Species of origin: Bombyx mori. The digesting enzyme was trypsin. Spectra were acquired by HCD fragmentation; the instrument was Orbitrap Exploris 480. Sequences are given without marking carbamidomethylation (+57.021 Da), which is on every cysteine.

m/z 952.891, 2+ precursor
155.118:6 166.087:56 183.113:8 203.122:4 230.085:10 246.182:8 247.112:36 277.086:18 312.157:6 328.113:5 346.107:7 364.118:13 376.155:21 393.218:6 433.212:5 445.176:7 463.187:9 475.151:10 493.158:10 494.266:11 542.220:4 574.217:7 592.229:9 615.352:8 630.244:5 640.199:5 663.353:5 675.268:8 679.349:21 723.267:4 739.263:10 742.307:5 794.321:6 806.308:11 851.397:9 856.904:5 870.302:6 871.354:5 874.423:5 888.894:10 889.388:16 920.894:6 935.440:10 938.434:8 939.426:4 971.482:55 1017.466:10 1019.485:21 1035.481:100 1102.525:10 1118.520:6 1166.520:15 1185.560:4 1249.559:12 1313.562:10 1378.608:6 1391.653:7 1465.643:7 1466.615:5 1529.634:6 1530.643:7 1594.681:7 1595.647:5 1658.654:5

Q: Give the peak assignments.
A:
183.113 → b2-64
246.182 → y2
247.112 → b2
312.157 → b3-64
346.107 → internal-M(ox)ES-18
364.118 → internal-M(ox)ES
376.155 → b3
445.176 → b4-18
463.187 → b4
493.158 → internal-M(ox)ESE
542.220 → internal-PSGDGQ
574.217 → b5-18
592.229 → b5
663.353 → y6
723.267 → b6
920.894 → prec-64^2
1019.485 → y10
1313.562 → y12
1529.634 → y14
1530.643 → y14 isotope

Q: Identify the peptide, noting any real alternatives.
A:
1) VM(ox)ESEMM(diox)PSGDGQTMVK [85%]
2) VM(ox)ESEM(diox)MPSGDGQTMVK [5%]
These differ only in where the modification sits.

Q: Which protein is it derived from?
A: Sex-specific storage-protein 1 (SP1, P09179), residues 590 to 606; the same sequence is also encoded elsewhere (other genes: 1).

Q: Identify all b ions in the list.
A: b2, b3, b4, b5 and b6.

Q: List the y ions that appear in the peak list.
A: y2, y6, y10, y12 and y14.

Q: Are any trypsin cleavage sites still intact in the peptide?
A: Missed cleavages: none.